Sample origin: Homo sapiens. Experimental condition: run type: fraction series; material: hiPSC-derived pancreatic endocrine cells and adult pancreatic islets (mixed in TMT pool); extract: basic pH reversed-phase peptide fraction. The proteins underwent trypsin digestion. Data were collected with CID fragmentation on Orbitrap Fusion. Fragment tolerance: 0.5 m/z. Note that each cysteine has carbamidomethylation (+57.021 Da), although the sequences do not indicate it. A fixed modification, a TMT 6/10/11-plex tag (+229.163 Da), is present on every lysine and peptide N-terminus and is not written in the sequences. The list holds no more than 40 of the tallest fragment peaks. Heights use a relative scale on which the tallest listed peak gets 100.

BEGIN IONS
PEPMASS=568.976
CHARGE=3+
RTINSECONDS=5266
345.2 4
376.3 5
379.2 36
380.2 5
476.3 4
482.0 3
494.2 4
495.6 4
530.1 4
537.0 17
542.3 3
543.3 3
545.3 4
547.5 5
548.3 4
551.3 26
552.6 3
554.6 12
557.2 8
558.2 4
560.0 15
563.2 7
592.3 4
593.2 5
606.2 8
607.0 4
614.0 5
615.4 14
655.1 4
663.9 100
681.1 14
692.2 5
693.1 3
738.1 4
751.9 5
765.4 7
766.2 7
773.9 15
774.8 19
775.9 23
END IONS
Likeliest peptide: DFTFNKDGFR (confidence 99%)
Modified residues: only the fixed ones
Theoretical neutral mass: 1703.9037 Da
Share of listed intensity explained: 39%
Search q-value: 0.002
Source protein: Lysosomal alpha-glucosidase (GAA, P10253)
Residues: 413-422
Observed mass: 1703.906 Da
Fragment matches:
- 345.2: b1
- 379.2: y3
- 380.2: y3 M+1
- 494.2: y4
- 593.2: b3
- 663.9: b7^2+
- 681.1: y9^2+